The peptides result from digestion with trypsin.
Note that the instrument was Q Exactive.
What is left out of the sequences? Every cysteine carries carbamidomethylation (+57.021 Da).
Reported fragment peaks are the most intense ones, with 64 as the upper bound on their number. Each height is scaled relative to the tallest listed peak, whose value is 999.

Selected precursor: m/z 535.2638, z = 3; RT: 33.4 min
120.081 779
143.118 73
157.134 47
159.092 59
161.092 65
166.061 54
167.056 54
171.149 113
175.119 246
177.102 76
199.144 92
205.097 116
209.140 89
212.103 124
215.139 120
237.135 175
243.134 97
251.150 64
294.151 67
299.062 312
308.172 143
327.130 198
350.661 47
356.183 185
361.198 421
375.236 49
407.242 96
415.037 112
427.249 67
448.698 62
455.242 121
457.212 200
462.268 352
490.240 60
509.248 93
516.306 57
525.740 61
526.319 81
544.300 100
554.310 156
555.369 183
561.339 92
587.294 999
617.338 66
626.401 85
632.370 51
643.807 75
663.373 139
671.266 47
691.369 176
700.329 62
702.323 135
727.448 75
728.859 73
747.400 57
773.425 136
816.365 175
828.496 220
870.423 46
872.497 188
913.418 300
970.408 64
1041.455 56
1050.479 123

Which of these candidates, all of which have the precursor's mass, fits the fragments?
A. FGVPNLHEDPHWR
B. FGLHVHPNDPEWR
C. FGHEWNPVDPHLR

B.

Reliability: 0.99
Fragment assignments:
120.081  Imm-F
159.092  Imm-W
175.119  y(1)
177.102  a(2)
205.097  b(2)
209.140  int(HV-CO)
212.103  int(PN)
237.135  int(HV)
251.150  int(LH)
294.151  y(4)^2
308.172  int(GLH)
327.130  int(PND)
361.198  y(2)
407.242  int(GLHV)
427.249  a(4)
448.698  y(7)-NH3^2
455.242  b(4)
457.212  y(7)^2
490.240  y(3)
509.248  b(9)^2
525.740  y(8)^2
554.310  b(5)
587.294  y(4)
643.807  y(10)^2
663.373  a(6)
691.369  b(6)
702.323  y(5)
728.859  y(12)^2
816.365  y(6)
913.418  y(7)
1050.479  y(8)